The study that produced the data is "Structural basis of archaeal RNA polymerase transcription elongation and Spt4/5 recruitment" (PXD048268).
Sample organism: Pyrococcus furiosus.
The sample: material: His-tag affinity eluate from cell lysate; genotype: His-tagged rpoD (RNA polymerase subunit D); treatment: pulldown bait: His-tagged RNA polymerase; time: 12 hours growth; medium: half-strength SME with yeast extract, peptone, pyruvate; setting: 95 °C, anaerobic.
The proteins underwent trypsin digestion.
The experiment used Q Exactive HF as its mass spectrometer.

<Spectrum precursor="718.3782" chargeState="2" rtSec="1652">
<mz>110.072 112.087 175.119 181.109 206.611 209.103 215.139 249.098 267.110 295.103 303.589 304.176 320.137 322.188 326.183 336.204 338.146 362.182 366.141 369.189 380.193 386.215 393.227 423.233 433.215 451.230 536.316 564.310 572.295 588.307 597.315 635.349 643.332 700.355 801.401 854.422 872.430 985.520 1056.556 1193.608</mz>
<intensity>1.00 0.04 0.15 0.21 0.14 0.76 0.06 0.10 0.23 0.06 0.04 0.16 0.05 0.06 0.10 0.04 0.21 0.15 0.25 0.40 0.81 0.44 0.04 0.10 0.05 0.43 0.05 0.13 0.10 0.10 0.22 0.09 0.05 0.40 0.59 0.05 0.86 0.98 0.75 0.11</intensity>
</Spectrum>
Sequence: IEHALATGAWPGGR, firm, 99%
Modified residues: none | Monoisotopic mass: 1434.7368 Da | Precursor error: +3.5 ppm | Intensity explained: 92% | Cleavages seen: 10 of 13 | Organism: Pyrococcus furiosus | Measured neutral mass: 1434.742 Da | Order not shown by the fragments: I1-E2, P11-G13
Interpreted peaks: 110.072 [Imm-H] | 985.520 [y10] | 872.430 [y9] | 380.193 [b3] | 209.103 [internal HA] | 1056.556 [y11] | 801.401 [y8] | 386.215 [y4] | 451.230 [b4] | 369.189 [y4-NH3] | 700.355 [y7] | 267.110 [internal EH] | 597.315 [y12 2+] | 181.109 [internal HA-CO] | 338.146 [internal EHA] | 362.182 [b3-H2O] | 175.119 [y1] | 564.310 [b5] | 1193.608 [y12] | 423.233 [a4] | 588.307 [y12-H2O 2+] | 572.295 [y5] | 249.098 [internal EH-H2O] | 635.349 [b6] | 215.139 [a2] | 322.188 [internal HAL] | 854.422 [y9-H2O] | 320.137 [internal EHA-H2O] | 643.332 [y6] | 536.316 [a5] | 433.215 [b4-H2O] | 112.087 [Imm-R-NH3] | 393.227 [internal HALA]